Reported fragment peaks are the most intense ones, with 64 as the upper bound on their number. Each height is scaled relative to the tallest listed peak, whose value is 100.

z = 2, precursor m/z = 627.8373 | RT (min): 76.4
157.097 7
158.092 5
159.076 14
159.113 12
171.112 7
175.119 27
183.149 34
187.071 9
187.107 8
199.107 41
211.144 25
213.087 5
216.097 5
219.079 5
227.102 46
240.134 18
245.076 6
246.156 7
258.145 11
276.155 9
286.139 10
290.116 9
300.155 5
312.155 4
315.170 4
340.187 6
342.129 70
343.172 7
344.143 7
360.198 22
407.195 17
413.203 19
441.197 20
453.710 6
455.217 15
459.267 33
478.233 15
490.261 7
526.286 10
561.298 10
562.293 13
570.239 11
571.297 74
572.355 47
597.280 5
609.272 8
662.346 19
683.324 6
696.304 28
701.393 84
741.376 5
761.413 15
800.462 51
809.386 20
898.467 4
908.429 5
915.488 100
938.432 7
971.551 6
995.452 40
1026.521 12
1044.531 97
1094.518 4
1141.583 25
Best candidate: LPEDVELVNAR (99%)
PTMs: none; Bonds covered: 10 of 10; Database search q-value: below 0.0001; Source protein: DNA gyrase subunit A (gyrA, Q5LRS4); Residues: 685-695; Order not fixed by the main ion series: none
Peak labels: 915.488 is y8; 1044.531 is y9; 701.393 is y6; 571.297 is y10++; 342.129 is internal PED; 800.462 is y7; 572.355 is y5; 227.102 is internal PE; 199.107 is internal PE-CO; 183.149 is a2; 459.267 is y4; 175.119 is y1; 211.144 is b2; 1141.583 is y10; 360.198 is y3; 441.197 is internal PEDV; 455.217 is b4; 562.293 is y10-H2O++; 1026.521 is y9-H2O; 570.239 is internal PEDVE; 343.172 is y3-NH3; 246.156 is y2; 344.143 is internal EDV; 340.187 is b3; 683.324 is b6; 245.076 is internal ED; 158.092 is y1-NH3; 898.467 is y8-NH3
Looks chimeric with: ASVGEISMAMEK (2+, m/z 626.80): 159.076 is b2; 258.145 is b3; 276.155 is y2; 407.195 is y3; 478.233 is y4; 609.272 is y5; 696.304 is y6; 809.386 is y7; 938.432 is y8; 995.452 is y9; 1094.518 is y10

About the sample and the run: The study's record names Alteromonas macleodii and Ruegeria pomeroyi DSS-3. Experimental condition: strain: DSS-3; material: cells; medium: acetate. Proteins were cut into peptides with trypsin. The peptides were measured on Orbitrap Fusion.